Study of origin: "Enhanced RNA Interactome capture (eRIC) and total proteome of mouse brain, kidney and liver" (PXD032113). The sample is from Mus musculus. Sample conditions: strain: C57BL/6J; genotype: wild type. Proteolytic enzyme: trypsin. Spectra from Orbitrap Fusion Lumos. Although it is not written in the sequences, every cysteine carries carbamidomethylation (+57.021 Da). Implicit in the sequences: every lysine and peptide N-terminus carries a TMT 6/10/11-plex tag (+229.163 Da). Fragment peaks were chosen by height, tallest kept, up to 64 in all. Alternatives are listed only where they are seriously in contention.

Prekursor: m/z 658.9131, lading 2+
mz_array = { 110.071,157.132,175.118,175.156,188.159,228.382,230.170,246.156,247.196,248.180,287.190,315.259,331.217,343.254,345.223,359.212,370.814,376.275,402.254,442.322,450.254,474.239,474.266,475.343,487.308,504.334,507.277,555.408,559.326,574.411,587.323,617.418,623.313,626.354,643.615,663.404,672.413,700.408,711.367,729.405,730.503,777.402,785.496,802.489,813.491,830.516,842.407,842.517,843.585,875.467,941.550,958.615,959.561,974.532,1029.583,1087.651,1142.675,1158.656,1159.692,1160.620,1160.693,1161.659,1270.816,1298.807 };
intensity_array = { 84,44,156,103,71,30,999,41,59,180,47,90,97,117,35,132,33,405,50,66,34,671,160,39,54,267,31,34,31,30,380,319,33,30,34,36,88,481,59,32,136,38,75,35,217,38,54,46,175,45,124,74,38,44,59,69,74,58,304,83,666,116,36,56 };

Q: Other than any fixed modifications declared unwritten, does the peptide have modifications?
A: No, nothing to report.

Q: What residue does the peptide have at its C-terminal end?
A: Lysine, symbol K.

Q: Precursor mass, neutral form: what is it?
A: That works out to 1315.812 Da: (m/z − 1.00728) × 2.

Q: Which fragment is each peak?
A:
  230.17 intact tag
  331.22 a1
  359.21 b1
  376.28 y1
  474.24 b2
  487.31 y2-NH3
  504.33 y2
  559.33 a3
  587.32 b3
  617.42 y3
  672.41 a4
  700.41 b4
  730.50 y4
  785.50 a5
  813.49 b5
  843.59 y5
  941.55 b6
  958.62 y6

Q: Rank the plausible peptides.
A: EDLLLQK
How sure: 98%